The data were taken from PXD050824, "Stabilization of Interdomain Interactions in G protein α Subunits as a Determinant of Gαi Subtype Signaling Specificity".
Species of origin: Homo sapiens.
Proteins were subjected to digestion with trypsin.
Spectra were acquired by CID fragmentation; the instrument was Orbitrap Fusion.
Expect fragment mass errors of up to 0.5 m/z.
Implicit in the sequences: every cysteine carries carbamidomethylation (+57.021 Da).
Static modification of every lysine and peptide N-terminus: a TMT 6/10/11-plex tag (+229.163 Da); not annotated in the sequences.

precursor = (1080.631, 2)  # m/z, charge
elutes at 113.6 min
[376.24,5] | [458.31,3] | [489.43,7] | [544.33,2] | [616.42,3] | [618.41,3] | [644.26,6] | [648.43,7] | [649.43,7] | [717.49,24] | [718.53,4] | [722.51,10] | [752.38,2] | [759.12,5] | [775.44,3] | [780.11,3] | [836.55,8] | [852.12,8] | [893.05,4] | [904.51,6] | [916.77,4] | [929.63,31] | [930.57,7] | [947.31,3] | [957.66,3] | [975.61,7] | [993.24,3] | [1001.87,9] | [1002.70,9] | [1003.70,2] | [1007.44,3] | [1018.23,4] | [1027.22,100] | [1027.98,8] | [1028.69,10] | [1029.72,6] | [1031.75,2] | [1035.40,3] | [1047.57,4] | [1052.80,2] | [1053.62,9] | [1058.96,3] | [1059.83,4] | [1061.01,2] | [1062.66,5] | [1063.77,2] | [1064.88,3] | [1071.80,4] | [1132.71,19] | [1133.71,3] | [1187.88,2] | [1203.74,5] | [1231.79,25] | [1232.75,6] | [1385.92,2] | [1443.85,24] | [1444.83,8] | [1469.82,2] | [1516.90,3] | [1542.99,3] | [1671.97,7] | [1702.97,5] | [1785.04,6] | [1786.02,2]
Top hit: VEGEMKVPDVEIK
Match confidence: 0.99
PTMs: only the fixed ones; Elemental formula: C88[13C]12H169N18[15N]3O28S; Calculated mass: 2159.2480 Da; Matched intensity: 54%; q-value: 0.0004; Protein's organism: Homo sapiens; Precursor neutral mass: 2159.247 Da
Marked peaks: y1 376.24 | b2 458.31 | y2 489.43 | a4 616.42 | y3 618.41 | b4 644.26 | y4 717.49 | y4+i 718.53 | b9^2 722.51 | y9^2 759.12 | b5 775.44 | b11^2 836.55 | y11^2 852.12 | y12^2 916.77 | y6 929.63 | y6+i 930.57 | y7 1028.69 | y7+i 1029.72 | precursor-H2O^2 1071.80 | b6 1132.71 | b6+i 1133.71 | a7 1203.74 | b7 1231.79 | b7+i 1232.75 | y8 1385.92 | b9 1443.85 | b9+i 1444.83 | y9 1516.90 | b10 1542.99 | b11 1671.97 | y11 1702.97 | b12 1785.04 | b12+i 1786.02